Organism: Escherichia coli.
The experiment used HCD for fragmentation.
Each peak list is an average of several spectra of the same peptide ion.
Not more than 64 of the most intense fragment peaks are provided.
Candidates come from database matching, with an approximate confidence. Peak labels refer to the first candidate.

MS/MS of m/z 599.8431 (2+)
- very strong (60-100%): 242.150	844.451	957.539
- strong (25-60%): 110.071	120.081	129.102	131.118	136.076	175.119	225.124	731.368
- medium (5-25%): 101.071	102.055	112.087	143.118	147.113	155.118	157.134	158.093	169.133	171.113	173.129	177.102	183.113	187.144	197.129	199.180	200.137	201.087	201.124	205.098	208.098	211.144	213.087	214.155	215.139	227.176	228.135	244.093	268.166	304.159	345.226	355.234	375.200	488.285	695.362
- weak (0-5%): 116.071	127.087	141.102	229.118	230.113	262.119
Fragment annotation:
175.119	y1
304.159	y2
375.200	y3
488.285	y4
731.368	y6
844.451	y7
957.539	y8
242.150	b2
355.234	b3
158.093	y1-NH3
225.124	b2-NH3
214.155	a2
199.180	int(II-CO)
200.137	int(IN-CO)
201.087	int(AE)
227.176	int(II)
228.135	int(IN)
244.093	int(NE)
101.071	imm(Q)
102.055	imm(E)
112.087	imm(R-NH3)
Suggested sequence: LQIINELAER
Assignment confidence: confident
Modified residues: none; Elemental formula: C52H91N15O17; Explained intensity: 58%; Bonds covered: 7 of 9; Protein match: Lipopolysaccharide core biosynthesis protein WaaS (waaS, P27126); Residues: 168-177; Taxon: Escherichia coli